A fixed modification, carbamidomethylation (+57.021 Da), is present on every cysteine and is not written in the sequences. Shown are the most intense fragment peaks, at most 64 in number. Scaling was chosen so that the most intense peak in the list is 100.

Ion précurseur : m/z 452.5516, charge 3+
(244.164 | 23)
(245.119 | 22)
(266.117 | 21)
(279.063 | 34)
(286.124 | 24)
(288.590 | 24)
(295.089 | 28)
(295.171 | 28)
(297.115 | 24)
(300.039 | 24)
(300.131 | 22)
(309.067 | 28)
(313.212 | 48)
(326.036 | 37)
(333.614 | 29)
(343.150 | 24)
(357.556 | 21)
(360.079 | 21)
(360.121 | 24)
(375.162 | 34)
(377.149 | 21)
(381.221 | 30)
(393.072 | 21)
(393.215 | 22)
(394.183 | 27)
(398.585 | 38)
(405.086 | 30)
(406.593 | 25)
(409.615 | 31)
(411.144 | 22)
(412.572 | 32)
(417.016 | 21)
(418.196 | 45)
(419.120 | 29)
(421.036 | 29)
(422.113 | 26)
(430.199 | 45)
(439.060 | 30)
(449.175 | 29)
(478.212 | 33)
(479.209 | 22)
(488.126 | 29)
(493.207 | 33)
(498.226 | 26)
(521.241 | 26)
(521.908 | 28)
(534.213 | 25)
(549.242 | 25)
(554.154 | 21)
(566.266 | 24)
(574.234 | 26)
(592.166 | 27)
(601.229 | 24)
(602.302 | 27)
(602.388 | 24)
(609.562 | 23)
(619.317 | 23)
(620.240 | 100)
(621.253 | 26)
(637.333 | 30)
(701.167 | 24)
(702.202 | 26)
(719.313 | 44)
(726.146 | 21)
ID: PGYGMNVQQHPK
Estimated confidence: 30%
Lower-ranked matches: none in contention
Observed mass: 1354.633 Da
Fragment assignments: 620.24 = b6+ | 719.31 = b7+ | 375.16 = b4+ | 637.33 = y5+ | 381.22 = y3+ | 244.16 = y2+ | 300.13 = b3-H2O+

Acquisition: Sample details: organism: Macaca fascicularis; material: sperm. Digestion enzyme: trypsin. Data acquired on timsTOF Pro.